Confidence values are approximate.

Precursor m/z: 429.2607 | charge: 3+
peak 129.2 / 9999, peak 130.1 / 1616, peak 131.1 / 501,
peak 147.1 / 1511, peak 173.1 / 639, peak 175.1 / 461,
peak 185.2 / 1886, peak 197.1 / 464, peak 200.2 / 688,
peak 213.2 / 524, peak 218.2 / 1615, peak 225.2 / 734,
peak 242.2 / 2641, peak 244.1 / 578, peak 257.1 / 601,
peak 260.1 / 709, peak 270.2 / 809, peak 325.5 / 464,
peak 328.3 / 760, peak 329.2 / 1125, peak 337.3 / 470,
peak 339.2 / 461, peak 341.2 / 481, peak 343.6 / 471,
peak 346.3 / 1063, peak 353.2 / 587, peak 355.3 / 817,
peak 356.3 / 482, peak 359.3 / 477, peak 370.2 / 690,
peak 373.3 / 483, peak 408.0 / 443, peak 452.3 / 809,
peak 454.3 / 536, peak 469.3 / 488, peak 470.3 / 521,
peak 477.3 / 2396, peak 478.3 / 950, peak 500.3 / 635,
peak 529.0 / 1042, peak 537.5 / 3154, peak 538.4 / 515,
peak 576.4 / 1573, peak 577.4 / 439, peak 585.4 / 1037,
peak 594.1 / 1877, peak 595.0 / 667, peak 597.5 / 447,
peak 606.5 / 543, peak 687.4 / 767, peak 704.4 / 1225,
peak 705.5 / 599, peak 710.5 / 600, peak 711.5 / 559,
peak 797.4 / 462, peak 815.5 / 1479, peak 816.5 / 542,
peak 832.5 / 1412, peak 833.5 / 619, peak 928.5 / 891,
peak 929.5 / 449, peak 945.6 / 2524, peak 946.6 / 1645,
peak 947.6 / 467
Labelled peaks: 129.2 [y1-H2O]; 147.1 [y1]; 185.2 [a2]; 200.2 [y2-H2O]; 213.2 [b2]; 218.2 [y2]; 329.2 [y3-NH3]; 341.2 [b3]; 346.3 [y3]; 454.3 [b4]; 477.3 [y4]; 478.3 [y4+i]; 537.5 [y9^2]; 576.4 [y5]; 577.4 [y5+i]; 594.1 [y10^2]; 704.4 [y6]; 705.5 [y6+i]; 710.5 [b6]; 815.5 [y7-NH3]; 816.5 [y7-NH3+i]; 832.5 [y7]; 833.5 [y7+i]; 928.5 [y8-NH3]; 929.5 [y8-NH3+i]; 945.6 [y8]; 946.6 [y8+i]
Putative IDs:
#1 VLKLQQVMQAK (0.99)
PTMs: none
Explained intensity: 62%
Bond coverage: 10 of 10
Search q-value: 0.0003
Protein: Protein polybromo-1 (PBRM1, Q86U86)
Taxon: Homo sapiens
Measured neutral mass: 1284.760 Da
Stretches of unproven order: none

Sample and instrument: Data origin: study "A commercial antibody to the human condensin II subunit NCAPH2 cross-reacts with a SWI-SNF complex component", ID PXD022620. The sample derives from Homo sapiens. Conditions of this sample: extract: on-bead tryptic digest of immunoprecipitate; method: Orbitrap Fusion. Protease for the digest: trypsin. The spectra were recorded with HCD fragmentation. Fragments were measured at unit resolution, so match them within 0.5 m/z.